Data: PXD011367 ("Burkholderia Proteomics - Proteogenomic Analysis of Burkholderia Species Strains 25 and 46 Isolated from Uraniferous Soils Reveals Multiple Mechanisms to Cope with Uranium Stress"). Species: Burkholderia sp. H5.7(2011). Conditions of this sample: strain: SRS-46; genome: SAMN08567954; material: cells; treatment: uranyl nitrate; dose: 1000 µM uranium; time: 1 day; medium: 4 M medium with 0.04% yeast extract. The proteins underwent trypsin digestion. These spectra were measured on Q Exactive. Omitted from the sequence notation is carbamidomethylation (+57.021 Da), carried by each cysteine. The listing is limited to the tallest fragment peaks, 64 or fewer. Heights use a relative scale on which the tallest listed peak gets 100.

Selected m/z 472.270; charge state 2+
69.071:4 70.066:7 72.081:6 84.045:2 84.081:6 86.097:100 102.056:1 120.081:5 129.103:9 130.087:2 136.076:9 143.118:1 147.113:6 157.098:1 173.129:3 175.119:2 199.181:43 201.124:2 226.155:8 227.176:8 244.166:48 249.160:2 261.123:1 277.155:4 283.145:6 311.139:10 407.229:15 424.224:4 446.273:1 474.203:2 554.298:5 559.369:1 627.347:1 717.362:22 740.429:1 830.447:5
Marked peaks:
147.11: y1
244.17: y2
407.23: y3
554.30: y4
717.36: y5
830.45: y6
227.18: b2
129.10: y1-H2O
130.09: y1-NH3
226.16: y2-H2O
199.18: a2
249.16: int(IY-CO)
261.12: int(YP)
277.16: int(IY)
283.15: int(YF-CO)
311.14: int(YF)
424.22: int(IYF)
474.20: int(YFY)
70.07: imm. P
84.08: imm. K-NH3
86.10: imm. L/I
120.08: imm. F
136.08: imm. Y
Hits:
  IIYFYPK	firm, 99%
Modifications: none | Chemical formula: C50H70N8O10 | Calculated monoisotopic mass: 942.5215 Da | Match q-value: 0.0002 | Measured neutral mass: 942.525 Da | Residues the ladder does not order: none